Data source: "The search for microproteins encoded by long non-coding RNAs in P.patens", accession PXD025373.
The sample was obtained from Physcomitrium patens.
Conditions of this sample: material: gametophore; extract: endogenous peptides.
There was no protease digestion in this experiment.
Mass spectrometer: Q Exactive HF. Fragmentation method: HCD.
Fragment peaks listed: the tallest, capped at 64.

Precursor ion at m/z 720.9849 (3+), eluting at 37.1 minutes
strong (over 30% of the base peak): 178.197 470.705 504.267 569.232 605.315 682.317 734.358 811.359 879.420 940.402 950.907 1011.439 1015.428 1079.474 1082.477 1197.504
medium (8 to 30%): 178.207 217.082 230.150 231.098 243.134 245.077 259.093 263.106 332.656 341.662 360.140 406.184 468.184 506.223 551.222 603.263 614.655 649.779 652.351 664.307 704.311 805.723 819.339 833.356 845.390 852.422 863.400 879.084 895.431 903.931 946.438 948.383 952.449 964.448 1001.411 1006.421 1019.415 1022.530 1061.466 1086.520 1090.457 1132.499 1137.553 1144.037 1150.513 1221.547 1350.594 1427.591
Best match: HSDQTLEEAADTEETKDEL
Match probability: 0.99
Other candidates: none
Modifications: none
Elemental formula: C87H137N23O41
Explained intensity: 75%
Bonds covered: 14 of 18
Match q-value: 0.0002
From protein: Protein disulfide-isomerase (LOC112288618, Q8LSK4)
Organism: Physcomitrium patens
Fragment matches:
217.082  internal-DT
230.150  internal-TK
231.098  internal-TE
243.134  y2-H2O
245.077  internal-DE
259.093  internal-EE
332.656  b6-H2O++
341.662  b6++
360.140  internal-TEE
406.184  b7++
468.184  b4
470.705  b8++
504.267  y4
506.223  b9++
551.222  b5-H2O
569.232  b5
605.315  y5
649.779  b12++
664.307  b6-H2O
682.317  b6
734.358  y6
811.359  b7
845.390  y7-H2O
863.400  y7
940.402  b8
946.438  y8-H2O
950.907  b17++
964.448  y8
1006.421  b18-H2O++
1011.439  b9
1015.428  b18++
1061.466  y9-H2O
1079.474  y9
1082.477  b10
1132.499  y10-H2O
1150.513  y10
1197.504  b11
1221.547  y11
1350.594  y12
1427.591  b13